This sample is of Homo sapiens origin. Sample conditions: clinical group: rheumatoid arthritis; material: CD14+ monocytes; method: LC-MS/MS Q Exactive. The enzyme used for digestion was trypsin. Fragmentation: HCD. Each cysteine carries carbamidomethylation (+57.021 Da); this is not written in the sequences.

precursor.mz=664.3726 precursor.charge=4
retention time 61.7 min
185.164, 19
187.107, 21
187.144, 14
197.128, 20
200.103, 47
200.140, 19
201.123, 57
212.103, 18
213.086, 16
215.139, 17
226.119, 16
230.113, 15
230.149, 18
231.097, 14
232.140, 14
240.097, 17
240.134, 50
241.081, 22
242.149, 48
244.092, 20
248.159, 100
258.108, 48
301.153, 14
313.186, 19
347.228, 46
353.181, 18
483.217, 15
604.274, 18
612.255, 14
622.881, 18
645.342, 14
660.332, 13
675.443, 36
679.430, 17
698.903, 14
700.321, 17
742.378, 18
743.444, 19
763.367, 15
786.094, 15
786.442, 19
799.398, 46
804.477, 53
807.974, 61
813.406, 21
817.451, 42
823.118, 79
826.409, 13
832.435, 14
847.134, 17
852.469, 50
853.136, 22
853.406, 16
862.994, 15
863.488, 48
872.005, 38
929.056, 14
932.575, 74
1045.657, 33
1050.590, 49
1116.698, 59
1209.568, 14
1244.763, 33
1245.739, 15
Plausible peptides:
#1 VAQEKDQLQEQLQALKESLKVTK | high
Modifications: none
Elemental formula: C115H200N32O39
Error: -1.4 ppm
Matched intensity: 58%
Source protein: Nuclear mitotic apparatus protein 1 (NUMA1, Q14980)
Position in protein: 693-715
Protein's organism: Homo sapiens
Assignments: 248.16: y2, 932.58: y8, 807.97: y14^2+, 1116.70: y10, 201.12: int(SL), 804.48: y7, 852.47: y22^3+, 863.49: y15-NH3^2+, 258.11: int(QE), 242.15: int(QL), 200.10: int(AQ), 799.40: b7, 347.23: y3, 872.01: y15^2+, 675.44: y6, 1244.76: y11, 1045.66: y9, 244.09: int(DQ), 313.19: int(LQA), 743.44: y13^2+, 230.15: y2-H2O, 622.88: y11^2+, 240.10: int(QE-H2O), 679.43: y12^2+, 230.11: int(QE-CO), 862.99: y15-H2O^2+, 786.09: y20^3+